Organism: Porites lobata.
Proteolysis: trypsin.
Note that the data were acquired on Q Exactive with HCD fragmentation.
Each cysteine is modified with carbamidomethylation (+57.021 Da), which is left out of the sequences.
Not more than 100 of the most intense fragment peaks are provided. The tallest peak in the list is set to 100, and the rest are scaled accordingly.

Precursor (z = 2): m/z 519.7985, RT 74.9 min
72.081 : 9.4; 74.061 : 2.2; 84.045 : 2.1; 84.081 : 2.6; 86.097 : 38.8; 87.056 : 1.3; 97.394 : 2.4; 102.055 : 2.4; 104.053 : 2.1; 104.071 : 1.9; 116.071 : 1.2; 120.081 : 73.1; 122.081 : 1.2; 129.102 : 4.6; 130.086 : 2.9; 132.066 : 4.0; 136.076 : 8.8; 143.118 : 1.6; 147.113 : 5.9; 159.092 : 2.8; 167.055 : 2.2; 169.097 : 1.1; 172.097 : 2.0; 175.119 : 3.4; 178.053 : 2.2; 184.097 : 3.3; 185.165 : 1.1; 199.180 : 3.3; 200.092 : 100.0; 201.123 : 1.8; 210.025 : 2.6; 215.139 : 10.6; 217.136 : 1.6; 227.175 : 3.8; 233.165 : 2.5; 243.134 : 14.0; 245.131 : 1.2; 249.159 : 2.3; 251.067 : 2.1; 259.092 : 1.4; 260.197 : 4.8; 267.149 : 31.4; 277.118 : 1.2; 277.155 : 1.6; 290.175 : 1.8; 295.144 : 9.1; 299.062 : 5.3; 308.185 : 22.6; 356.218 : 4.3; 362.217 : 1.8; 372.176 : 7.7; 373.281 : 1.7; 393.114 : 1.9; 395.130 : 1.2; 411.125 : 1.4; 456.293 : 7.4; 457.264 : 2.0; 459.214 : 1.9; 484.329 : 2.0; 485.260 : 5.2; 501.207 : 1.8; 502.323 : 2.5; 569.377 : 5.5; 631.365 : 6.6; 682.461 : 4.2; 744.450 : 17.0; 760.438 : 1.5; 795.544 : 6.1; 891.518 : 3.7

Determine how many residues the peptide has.
Peptide length = 8 residues.

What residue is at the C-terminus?
Residue: lysine (K).

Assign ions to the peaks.
147.113 → y1 +K
260.197 → y2 +I
373.281 → y3 +I
502.323 → y4 +E
631.365 → y5 +E
744.450 → y6 +I
891.518 → y7 +F
295.144 → b2 +FF
129.102 → y1-H2O
130.086 → y1-NH3
267.149 → a2
356.218 → int EII
372.176 → int IEE
485.260 → int IEEI
84.045 → imm(E-H2O)
84.081 → imm(K-NH3)
86.097 → imm(L/I)
102.055 → imm(E)
120.081 → imm(F)

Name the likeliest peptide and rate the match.
FFIEEIIK
Match probability: 0.99

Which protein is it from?
UDP-glucose 4-epimerase (PLOB_00017702, A0ABN8NIF9), residues 158 to 165.

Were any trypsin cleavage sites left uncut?
Count: 0.